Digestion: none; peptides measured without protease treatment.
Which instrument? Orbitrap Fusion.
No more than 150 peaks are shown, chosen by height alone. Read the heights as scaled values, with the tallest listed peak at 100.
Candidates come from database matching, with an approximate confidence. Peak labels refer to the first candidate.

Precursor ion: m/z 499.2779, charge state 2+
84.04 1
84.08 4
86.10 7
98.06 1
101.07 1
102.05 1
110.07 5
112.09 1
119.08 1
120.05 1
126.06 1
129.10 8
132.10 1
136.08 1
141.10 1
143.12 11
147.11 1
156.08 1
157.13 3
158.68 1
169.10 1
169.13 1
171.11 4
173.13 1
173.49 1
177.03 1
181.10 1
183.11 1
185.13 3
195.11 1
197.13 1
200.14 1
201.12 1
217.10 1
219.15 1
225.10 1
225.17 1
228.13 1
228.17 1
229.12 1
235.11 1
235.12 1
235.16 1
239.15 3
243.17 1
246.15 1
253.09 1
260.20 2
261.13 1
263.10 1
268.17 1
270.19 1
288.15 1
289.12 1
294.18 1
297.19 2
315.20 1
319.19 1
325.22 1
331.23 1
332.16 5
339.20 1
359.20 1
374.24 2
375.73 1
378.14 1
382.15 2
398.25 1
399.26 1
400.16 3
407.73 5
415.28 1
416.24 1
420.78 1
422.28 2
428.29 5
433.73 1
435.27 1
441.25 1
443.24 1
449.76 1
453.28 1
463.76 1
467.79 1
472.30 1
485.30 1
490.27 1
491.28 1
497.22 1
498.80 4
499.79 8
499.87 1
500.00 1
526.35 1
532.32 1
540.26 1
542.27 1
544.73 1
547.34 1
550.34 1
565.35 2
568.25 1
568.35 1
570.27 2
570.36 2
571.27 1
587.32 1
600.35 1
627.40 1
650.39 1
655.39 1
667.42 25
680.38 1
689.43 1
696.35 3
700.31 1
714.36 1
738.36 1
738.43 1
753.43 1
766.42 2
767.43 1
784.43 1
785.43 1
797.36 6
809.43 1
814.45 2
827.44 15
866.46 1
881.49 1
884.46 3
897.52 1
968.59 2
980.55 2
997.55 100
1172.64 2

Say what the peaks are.
Imm-K-NH3	84.08
Imm-L/I	86.10
Imm-H	110.07
y1	132.10
a2	143.12
b2	171.11
y2-NH3	243.17
y2	260.20
int PAK	297.19
y3	331.23
int FDH	400.16
y4	428.29
b8(2+)	433.73
y8(2+)	463.76
precursor-H2O(2+)	490.27
int FDHP	497.22
a5	542.27
y5	565.35
b5	570.27
b5 M+1	571.27
y6	680.38
b7	738.36
y7-H2O	809.43
y7	827.44
b8	866.46
precursor	997.55

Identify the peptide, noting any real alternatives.
AVFDHPAKI
ID confidence: almost certain
Lower-ranked matches: -
Another precursor seems to contribute: ALM(ox)PPVKQV, charge 2, m/z 499.79; its peaks: b2 185.13, y2 246.15, b3 332.16, y3 374.24, y5 570.36, y6 667.42, b7 753.43, y7 814.45, b8 881.49